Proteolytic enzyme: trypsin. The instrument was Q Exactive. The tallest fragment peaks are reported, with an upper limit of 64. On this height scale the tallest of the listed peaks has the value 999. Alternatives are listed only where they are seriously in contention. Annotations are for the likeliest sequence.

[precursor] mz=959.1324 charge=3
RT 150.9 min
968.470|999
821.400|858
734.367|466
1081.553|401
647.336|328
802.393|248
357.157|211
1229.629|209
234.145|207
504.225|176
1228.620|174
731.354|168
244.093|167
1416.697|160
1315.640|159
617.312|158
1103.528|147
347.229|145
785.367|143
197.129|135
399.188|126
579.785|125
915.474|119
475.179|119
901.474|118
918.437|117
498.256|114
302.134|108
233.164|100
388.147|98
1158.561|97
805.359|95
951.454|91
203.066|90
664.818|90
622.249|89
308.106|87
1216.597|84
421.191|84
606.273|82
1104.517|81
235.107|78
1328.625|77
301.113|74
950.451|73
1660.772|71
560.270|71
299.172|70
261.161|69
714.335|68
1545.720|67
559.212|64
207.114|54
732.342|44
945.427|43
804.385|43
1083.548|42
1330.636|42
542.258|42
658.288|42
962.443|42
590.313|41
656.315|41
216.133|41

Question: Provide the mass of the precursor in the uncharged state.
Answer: It comes to 2874.375 Da, via (m/z − 1.00728) × 3.

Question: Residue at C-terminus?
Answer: Lysine (K)

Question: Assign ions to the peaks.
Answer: y_2+ +SK (234.145), y_3+ +I (347.229), y_5+ +NE (590.313), y_6+ +G (647.336), y_7+ +S (734.367), y_8+ +S (821.400), y_9+ +F (968.470), y_10+ +L (1081.553), y_11+ +F (1228.620), y_12+ +S (1315.640), y_13+ +T (1416.697), b_2+ +SD (203.066), b_3+ +V (302.134), b_4+ +P (399.188), b_5+ +V (498.256), b_6+ +C[+57.0215] (658.288), b_7+ +F (805.359), b_8+ +L (918.437), b_10+ +NA (1103.528), b_11+ +L (1216.597), b_12+ +N (1330.636), y_2-H2O+ (216.133), y_9-H2O+ (950.451), internal VP (197.129), internal SF-CO (207.114), internal FL-CO (233.164), internal SF (235.107), internal NE (244.093), internal FL (261.161), internal LNA (299.172), internal GNE (301.113), internal C[+57.0215]F (308.106), internal PVC[+57.0215] (357.157), internal SGNE (388.147), internal C[+57.0215]FL (421.191), internal PVC[+57.0215]F (504.225), internal PVC[+57.0215]FL (617.312), internal PVC[+57.0215]FLN (731.354), y_11+ 13C (1229.629)

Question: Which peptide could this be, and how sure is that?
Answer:
  SDVPVC[+57.0215]FLNALNETSFLFSSGNEISK [confident, 99%]

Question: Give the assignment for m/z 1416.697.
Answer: The peak at m/z 1416.697 is y_13+: the last 13 residues (TSFLFSSGNEISK), charge 1+.

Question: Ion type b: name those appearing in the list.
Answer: b2, b3, b4, b5, b6, b7, b8, b10, b11 and b12.

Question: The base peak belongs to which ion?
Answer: The peak at m/z 968.470 comes from y_9+, that is, the last 9 residues (FSSGNEISK), charge 1+.